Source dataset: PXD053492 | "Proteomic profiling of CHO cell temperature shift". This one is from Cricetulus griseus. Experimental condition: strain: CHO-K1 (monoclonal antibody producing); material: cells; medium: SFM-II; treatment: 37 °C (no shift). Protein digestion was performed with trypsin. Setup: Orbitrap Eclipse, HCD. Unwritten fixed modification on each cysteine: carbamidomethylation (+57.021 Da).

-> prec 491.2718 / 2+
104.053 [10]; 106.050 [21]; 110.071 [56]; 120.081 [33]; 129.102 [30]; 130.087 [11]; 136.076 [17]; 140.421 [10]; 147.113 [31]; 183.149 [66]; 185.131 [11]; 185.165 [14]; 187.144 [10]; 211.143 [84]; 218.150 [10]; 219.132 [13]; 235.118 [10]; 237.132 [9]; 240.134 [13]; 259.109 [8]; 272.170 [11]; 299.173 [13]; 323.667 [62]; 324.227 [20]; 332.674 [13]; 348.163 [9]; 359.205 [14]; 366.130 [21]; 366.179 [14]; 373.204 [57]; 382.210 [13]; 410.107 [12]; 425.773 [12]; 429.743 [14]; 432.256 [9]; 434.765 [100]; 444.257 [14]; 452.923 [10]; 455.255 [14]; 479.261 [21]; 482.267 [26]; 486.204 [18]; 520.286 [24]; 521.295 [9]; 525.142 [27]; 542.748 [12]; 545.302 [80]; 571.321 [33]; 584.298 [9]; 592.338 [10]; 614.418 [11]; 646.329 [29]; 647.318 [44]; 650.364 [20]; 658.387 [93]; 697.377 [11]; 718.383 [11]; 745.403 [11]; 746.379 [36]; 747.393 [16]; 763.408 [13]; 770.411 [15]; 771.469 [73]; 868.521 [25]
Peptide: QGVLEHVLS
Reliability: confident, 99%
PTMs: none
Monoisotopic mass: 980.5291 Da
Precursor mass error: -0.0 ppm
Matched intensity: 29%
Bond coverage: 6 of 8
Measured neutral mass: 980.529 Da
Peak identities:
323.667	b6-H2O++
373.204	b7-H2O++
110.071	Imm-H
647.318	b6-NH3
746.379	b7-NH3
646.329	b6-H2O
482.267	precursor-H2O++
106.050	y1
479.261	internal-VLEH
455.255	y4
429.743	b8-H2O++
382.210	b7++
332.674	b6++
219.132	y2
763.408	b7
697.377	y6
745.403	b7-H2O
584.298	y5